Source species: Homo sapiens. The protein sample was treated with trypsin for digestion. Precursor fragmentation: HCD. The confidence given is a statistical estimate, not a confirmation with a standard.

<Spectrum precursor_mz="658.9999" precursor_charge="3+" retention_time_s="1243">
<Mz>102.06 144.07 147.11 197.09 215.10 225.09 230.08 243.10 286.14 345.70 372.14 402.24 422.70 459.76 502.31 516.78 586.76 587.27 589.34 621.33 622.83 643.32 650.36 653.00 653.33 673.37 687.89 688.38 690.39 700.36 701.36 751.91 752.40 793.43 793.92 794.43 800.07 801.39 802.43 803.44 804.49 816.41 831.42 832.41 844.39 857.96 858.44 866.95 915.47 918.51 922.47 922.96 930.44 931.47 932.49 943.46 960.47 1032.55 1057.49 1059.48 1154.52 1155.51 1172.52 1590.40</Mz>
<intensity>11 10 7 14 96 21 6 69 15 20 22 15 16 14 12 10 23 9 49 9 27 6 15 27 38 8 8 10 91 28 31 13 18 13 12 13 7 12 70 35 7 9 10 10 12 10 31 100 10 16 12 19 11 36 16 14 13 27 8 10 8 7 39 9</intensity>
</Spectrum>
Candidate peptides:
1. [Acetyl]-AEETQRSVNDLTSQRAK - very high, 99%
Formula: C79H135N27O32 | Mass error: +0.6 ppm | Protein match: Myosin-7 (MYH7, P12883) | Organism: Homo sapiens
Assigned peaks:
mz,ion
147.11,y1
502.31,y4
589.34,y5
690.39,y6
345.70,y6++
402.24,y7++
918.51,y8
459.76,y8++
1032.55,y9
516.78,y9++
751.91,y13++
802.43,y14++
866.95,y15++
931.47,y16++
243.10,b2
372.14,b3
844.39,b7
422.70,b7++
943.46,b8
1057.49,b9
1172.52,b10
586.76,b10++
801.39,b14++
673.37,y6-NH3
793.43,y14-H2O++
793.92,y14-NH3++
857.96,y15-H2O++
858.44,y15-NH3++
922.47,y16-H2O++
922.96,y16-NH3++
225.09,b2-H2O
1154.52,b10-H2O
1155.51,b10-NH3
215.10,a2
653.00,p-H2O+++
653.33,p-NH3+++
230.08,internal ND
102.06,imm. E